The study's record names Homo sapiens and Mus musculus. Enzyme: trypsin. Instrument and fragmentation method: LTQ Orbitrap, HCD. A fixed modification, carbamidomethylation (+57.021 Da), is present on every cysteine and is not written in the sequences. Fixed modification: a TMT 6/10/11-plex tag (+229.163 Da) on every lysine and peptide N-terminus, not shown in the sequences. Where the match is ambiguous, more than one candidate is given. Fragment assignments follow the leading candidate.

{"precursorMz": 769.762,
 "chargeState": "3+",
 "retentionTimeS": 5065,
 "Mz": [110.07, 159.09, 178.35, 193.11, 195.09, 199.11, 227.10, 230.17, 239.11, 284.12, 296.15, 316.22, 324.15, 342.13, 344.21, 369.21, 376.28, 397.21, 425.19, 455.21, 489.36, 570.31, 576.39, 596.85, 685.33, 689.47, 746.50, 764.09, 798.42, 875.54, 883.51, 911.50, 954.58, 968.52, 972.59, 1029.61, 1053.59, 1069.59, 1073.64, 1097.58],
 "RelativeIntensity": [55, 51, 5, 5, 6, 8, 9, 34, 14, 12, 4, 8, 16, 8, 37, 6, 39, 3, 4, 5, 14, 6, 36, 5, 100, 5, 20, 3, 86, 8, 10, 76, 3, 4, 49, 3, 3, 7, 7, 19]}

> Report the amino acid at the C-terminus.
Lysine [K].

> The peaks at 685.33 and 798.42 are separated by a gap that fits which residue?
Observed 113.09, residue mass 113.08, matched to leucine or isoleucine (L/I).

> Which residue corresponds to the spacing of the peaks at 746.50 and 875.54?
Gap: 129.04 | Match: glutamate (E) | Residue mass: 129.04

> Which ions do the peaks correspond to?
m/z 110.07: immonium H
m/z 159.09: immonium W
m/z 199.11: internal TP
m/z 227.10: internal PE
m/z 230.17: cleaved tag
m/z 239.11: internal HT
m/z 284.12: internal PEG
m/z 296.15: internal WH-CO
m/z 316.22: a1
m/z 324.15: internal WH
m/z 342.13: internal PED
m/z 344.21: b1
m/z 376.28: y1
m/z 397.21: internal PEGI
m/z 425.19: internal WHT
m/z 455.21: internal PEDL
m/z 489.36: y2
m/z 570.31: b3
m/z 576.39: y3
m/z 596.85: y9-H2O(2+)
m/z 685.33: b4
m/z 689.47: y4
m/z 746.50: y5
m/z 764.09: prec-NH3(3+)
m/z 798.42: b5
m/z 875.54: y6
m/z 883.51: a6
m/z 911.50: b6
m/z 954.58: y7-H2O
m/z 972.59: y7
m/z 1069.59: a7
m/z 1073.64: y8
m/z 1097.58: b7

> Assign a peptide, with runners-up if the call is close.
NPEDLIWHTPEGISIK, 99%

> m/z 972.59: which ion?
The signal at m/z 972.59 is annotated y7: the last 7 residues (PEGISIK), charge 1+.